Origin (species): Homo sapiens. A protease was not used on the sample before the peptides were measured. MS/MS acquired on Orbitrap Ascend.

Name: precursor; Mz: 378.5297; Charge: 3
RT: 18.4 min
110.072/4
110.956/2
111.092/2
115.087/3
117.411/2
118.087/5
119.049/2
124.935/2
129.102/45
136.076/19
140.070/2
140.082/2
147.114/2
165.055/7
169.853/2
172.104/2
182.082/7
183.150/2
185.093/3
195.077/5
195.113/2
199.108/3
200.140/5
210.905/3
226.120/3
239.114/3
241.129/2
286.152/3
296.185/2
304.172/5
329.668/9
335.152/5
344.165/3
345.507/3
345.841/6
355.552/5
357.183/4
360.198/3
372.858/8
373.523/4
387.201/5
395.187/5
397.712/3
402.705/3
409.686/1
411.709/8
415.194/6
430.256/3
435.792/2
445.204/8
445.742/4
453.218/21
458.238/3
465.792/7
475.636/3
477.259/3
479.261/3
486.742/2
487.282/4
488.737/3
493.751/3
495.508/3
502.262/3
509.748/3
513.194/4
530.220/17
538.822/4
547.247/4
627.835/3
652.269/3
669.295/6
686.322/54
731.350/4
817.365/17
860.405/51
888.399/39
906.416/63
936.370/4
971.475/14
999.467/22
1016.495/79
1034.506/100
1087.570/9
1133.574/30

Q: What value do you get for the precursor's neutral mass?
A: 1132.567 Da, i.e. (m/z − 1.00728) × 3.

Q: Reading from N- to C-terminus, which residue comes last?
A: Valine, V.

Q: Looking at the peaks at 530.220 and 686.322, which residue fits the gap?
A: A residue mass of 156.101, that of arginine (R), matches the observed gap of 156.102.

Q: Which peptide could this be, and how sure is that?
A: REEDRMAKV
Chance of being right: 99%
Alternatives: none

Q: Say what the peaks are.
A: 118.087 y1 | 360.198 y6++ | 286.152 b2 | 415.194 b3 | 530.220 b4 | 686.322 b5 | 817.365 b6 | 888.399 b7 | 1016.495 b8 | 513.194 b4-NH3 | 669.295 b5-NH3 | 335.152 b5-NH3++ | 999.467 b8-NH3 | 387.201 a3 | 860.405 a7 | 372.858 parent-NH3+++ | 1133.574 parent | 487.282 int. RMAK

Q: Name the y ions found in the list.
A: y1 and y6.

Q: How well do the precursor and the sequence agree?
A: The calculated m/z comes out at 378.5292, for an error of +1.2 ppm.

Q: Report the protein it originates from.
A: Meiosis-specific nuclear structural protein 1 (MNS1, Q8NEH6), residues 280 to 288.

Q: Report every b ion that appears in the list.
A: b2, b3, b4, b5, b6, b7 and b8.